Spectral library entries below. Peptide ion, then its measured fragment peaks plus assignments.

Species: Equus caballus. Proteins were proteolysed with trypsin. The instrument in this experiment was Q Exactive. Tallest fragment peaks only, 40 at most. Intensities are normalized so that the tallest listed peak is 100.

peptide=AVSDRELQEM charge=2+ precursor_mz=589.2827
	101.071(12.3) <imm Q>
	102.055(14.1) <imm E>
	104.053(17.5) <imm M>
	105.066(26.3)
	110.072(18.4)
	129.102(15.1)
	130.086(10.0)
	133.032(14.7)
	133.043(7.6)
	136.076(32.4)
	143.118(100.0) <a2>
	147.113(12.8)
	150.058(40.7) <y1>
	167.081(13.9)
	171.113(24.2) <b2>
	181.061(10.1)
	203.139(5.9)
	213.087(14.3)
	216.098(14.0)
	237.123(16.5)
	261.090(29.9) <y2-H2O>
	265.119(8.1)
	267.116(11.0)
	341.219(6.4)
	345.214(6.0)
	534.254(8.0)
	630.319(7.6) <a6>
	658.317(10.2) <b6>
	701.359(6.7)
	729.352(12.0)
	743.406(11.7) <a7>
	771.401(12.7) <b7>
	830.397(8.4)
	858.395(10.3)
	871.461(11.1) <a8>
	899.456(18.9) <b8>
	990.421(8.8) <y8-NH3>
	1000.504(8.8) <a9>
	1007.445(37.1) <y8>
	1028.500(5.8) <b9>
ID confidence: high, 99%